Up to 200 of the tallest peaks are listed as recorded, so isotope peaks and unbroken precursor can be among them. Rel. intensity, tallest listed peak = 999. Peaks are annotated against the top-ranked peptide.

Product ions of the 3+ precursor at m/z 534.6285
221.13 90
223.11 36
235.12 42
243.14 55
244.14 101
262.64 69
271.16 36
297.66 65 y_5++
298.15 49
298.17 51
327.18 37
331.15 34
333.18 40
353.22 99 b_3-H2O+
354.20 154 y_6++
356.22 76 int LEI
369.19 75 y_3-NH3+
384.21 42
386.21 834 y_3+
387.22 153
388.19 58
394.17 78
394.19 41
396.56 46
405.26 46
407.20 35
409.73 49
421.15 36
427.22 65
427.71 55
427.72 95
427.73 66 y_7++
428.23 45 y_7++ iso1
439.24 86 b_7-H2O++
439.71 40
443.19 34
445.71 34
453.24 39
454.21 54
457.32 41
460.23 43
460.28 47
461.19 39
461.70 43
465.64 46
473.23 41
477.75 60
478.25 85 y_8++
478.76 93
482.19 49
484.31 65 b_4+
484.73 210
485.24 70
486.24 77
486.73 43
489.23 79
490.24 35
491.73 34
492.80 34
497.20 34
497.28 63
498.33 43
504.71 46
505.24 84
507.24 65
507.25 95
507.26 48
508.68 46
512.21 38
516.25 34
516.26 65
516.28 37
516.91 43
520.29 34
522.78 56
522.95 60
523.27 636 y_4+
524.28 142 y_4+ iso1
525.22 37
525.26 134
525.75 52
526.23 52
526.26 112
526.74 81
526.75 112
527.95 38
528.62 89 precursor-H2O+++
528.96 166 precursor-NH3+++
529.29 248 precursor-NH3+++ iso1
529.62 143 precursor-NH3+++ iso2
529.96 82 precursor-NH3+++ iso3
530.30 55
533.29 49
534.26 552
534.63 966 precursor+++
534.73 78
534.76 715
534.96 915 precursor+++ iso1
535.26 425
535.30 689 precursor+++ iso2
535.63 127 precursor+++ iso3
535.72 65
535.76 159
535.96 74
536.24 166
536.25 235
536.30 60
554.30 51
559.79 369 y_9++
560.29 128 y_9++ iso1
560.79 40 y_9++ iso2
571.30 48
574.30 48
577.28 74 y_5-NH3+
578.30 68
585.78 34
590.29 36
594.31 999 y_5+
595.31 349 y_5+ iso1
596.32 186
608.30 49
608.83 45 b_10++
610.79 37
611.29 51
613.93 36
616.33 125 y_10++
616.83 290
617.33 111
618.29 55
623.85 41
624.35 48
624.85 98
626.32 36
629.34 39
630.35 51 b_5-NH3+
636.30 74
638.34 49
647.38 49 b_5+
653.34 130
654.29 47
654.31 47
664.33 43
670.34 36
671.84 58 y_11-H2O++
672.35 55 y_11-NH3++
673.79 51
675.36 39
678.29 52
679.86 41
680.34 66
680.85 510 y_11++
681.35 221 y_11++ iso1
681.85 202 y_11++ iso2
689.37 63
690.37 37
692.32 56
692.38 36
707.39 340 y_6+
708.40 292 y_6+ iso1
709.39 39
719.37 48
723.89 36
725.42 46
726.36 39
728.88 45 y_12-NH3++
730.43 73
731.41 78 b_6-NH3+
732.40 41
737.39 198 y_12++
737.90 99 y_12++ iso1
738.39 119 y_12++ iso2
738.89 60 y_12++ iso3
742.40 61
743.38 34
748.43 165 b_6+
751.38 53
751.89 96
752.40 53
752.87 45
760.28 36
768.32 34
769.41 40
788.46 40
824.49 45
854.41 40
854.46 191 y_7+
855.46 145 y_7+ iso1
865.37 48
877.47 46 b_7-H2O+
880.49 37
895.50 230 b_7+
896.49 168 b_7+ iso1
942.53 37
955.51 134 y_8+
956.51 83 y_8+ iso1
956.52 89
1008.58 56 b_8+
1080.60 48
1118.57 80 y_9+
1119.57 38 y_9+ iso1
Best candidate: KLEIYTFIAHPNR (confidence 0.99)
Chemical formula: C75H116N20O19
Mass error: -5.5 ppm
Matched intensity: 53%
Backbone bonds with an ion: 10 of 12
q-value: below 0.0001
Neutral mass: 1600.864 Da
Order not shown by the fragments: P11-R13

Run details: This sample is of Flavobacterium sp. F52 origin. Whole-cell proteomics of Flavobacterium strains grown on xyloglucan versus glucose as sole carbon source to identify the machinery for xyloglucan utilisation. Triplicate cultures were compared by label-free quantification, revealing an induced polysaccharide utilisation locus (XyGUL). The sample: strain: DSM2064 (UW101); material: whole cells; medium: minimal A medium with xyloglucan. The digestion used trypsin. Instrument | Orbitrap Fusion.